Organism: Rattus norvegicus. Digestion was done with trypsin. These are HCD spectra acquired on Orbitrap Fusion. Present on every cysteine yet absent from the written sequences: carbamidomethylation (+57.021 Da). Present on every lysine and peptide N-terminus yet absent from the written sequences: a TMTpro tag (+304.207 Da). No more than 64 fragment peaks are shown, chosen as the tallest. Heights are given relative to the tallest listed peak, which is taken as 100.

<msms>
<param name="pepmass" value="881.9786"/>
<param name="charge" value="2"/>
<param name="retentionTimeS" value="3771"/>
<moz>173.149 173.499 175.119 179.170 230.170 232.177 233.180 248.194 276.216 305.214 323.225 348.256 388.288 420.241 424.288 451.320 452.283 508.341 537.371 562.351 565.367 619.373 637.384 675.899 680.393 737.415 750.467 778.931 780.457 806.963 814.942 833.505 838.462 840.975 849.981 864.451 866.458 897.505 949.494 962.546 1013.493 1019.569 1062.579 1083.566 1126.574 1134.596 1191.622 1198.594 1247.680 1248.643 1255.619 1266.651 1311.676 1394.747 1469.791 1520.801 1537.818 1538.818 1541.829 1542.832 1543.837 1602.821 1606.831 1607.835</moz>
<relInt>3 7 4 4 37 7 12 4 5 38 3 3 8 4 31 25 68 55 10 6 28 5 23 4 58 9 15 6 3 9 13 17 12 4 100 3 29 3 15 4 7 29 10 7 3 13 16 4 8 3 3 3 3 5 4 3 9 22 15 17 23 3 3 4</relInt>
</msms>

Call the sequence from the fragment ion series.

In neutral form, the 2+ precursor at m/z 881.9786 has a mass of 1761.943 Da.

The y series is read from the C-terminus and starts from water plus a proton (19.018):
y1 451.320: +432.302 = K(+304.21)
y2 508.341: +57.021 = G
y3 637.384: +129.043 = E
y4 750.467: +113.083 = L/I
y5 897.505: +147.038 = M(+15.99)
y(n) 1083.566: +186.061 = possibly W, or A + D, or E + G
y(n) 1198.594: +115.028 = D
y(n) 1311.676: +113.082 = L/I
Gap from the last y ion to MH+: 451.27 = F with the terminal +304.21

b ions, from the N-terminus, starting at a proton (1.007):
b1 452.283: +451.276 = F with the terminal +304.21
b2 565.367: +113.084 = L/I
b3 680.393: +115.026 = D
b4 737.415: +57.022 = G
b5 866.458: +129.043 = E
b6 1013.493: +147.035 = M(+15.99)
b7 1126.574: +113.081 = L/I
b8 1255.619: +129.045 = E
Final b -> MH+ less water: 489.32 = possibly G + K(+304.21)

So the match is FIDGEM[Oxidation]LEGK, and its mass works out to 1761.947 Da. Telling L from I takes more than these masses.

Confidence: 99%
Ions assigned:
ion	m/z
whole tag	305.21
a(1)	424.29
y(1)	451.32
b(1)	452.28
y(2)	508.34
a(2)	537.37
b(2)	565.37
y(3)-H2O	619.37
y(3)	637.38
b(3)	680.39
b(4)	737.42
y(4)	750.47
y(5)-CH4SO	833.51
a(5)	838.46
parent-CH4SO^2	849.98
b(5)	866.46
y(5)	897.51
b(6)-CH4SO	949.49
y(6)-CH4SO	962.55
b(6)	1013.49
y(7)-CH4SO	1019.57
b(7)-CH4SO	1062.58
y(7)	1083.57
b(7)	1126.57
y(8)-CH4SO	1134.60
b(8)-CH4SO	1191.62
y(8)	1198.59
y(9)-CH4SO	1247.68
b(9)-CH4SO	1248.64
b(8)	1255.62
y(9)	1311.68